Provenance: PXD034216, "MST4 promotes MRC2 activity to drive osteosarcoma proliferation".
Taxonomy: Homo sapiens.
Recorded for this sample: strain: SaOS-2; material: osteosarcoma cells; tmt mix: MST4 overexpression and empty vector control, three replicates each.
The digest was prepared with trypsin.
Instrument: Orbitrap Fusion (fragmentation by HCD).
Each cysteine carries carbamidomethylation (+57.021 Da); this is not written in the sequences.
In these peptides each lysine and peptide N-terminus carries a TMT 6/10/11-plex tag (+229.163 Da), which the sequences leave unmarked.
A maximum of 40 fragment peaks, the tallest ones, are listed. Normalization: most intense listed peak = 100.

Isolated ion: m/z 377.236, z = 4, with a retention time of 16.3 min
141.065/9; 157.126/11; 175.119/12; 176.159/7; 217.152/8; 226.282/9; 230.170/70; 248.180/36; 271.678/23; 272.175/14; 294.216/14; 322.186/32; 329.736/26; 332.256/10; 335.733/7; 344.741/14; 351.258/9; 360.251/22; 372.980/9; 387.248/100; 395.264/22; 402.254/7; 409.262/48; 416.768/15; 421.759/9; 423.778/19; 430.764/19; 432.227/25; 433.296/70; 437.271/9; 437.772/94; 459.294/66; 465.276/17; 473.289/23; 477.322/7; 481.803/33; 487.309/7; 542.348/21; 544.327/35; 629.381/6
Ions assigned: y2 at 433.296 | y2 2+ at 217.152 | b1 2+ at 294.216 | b2 2+ at 344.741 | b3 2+ at 409.262 | b4 2+ at 437.772 | b5 2+ at 473.289 | y3-NH3 at 544.327 | b2-H2O 2+ at 335.733 | precursor-NH3 4+ at 372.980 | tag ion at 230.170
Rank 1: KTEGAQGK
Estimated confidence: 99%
Formula: C57[13C]12H119N14[15N]3O19
Calculated mass: 1504.9182 Da
Share of listed intensity explained: 39%
Cleavages seen: 6 of 7
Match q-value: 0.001
Protein match: Ribosome-binding protein 1 (RRBP1, Q9P2E9)
Location: 521-528
Neutral mass: 1504.915 Da